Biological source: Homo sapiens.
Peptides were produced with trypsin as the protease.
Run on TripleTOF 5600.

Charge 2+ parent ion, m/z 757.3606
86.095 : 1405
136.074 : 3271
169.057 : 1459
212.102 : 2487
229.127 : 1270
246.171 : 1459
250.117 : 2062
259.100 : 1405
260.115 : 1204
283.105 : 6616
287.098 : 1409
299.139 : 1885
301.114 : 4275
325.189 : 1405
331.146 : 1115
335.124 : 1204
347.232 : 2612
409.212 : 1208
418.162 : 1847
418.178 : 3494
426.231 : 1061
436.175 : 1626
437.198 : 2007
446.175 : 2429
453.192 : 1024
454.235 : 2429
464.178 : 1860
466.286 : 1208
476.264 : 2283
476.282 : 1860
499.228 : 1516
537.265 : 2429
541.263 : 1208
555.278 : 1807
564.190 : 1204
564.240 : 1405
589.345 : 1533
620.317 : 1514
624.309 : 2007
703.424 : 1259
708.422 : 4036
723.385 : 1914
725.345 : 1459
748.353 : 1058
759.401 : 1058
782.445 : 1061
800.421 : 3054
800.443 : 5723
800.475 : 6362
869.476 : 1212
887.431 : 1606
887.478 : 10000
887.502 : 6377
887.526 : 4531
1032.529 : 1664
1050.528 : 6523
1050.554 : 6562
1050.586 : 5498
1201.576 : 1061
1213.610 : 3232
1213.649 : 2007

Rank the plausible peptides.
EGNYYSPNLETVK, 99%

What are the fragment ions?
86.095 -> imm. L/I, 136.074 -> imm. Y, 283.105 -> b3-H2O, 301.114 -> b3, 325.189 -> PNL internal, 347.232 -> y3, 446.175 -> b4-H2O, 464.178 -> b4, 476.264 -> y4, 555.278 -> PNLET internal, 589.345 -> y5, 748.353 -> p-H2O^2, 782.445 -> y7-H2O, 800.443 -> y7, 869.476 -> y8-H2O, 887.478 -> y8, 1032.529 -> y9-H2O, 1050.554 -> y9, 1213.610 -> y10

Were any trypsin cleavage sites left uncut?
Zero.

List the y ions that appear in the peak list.
y3, y4, y5, y7, y8, y9 and y10.